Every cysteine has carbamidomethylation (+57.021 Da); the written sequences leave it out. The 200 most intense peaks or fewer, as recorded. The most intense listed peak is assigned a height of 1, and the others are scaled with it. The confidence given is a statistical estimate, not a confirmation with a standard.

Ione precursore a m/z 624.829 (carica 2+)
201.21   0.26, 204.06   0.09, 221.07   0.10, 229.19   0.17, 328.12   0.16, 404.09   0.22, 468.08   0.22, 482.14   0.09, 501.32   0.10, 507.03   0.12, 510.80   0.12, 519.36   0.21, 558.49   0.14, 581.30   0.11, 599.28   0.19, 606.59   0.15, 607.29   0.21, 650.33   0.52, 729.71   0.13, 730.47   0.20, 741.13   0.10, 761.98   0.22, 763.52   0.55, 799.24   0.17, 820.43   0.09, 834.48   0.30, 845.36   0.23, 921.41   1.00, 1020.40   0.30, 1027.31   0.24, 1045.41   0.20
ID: DLVSALMDSLGK
Est. probability: 99%
Mods: none | Bonds covered: 8 of 11 | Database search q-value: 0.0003 | Protein match: DNA-(apurinic or apyrimidinic site) endonuclease (Os01g0801000, A0A8J8Y9G5) | Position in protein: 112-123 | Precursor neutral mass: 1247.643 Da | Order not fixed by the main ion series: D1-L2, S9-L10, G11-K12
Ions assigned: 921.41 y9, 763.52 y7, 650.33 y6, 834.48 y8, 1020.40 y10, 201.21 a2, 845.36 b8, 468.08 b5-H2O, 404.09 y4, 519.36 y5, 730.47 b7, 1045.41 b10, 599.28 b6, 229.19 b2, 328.12 b3, 510.80 y10 2+, 581.30 b6-H2O, 501.32 y5-H2O, 204.06 y2

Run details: The biological source of the sample is Oryza sativa. Digestion protease: trypsin. Note that the instrument was LTQ Orbitrap. Fragment m/z values are accurate only to about 0.5.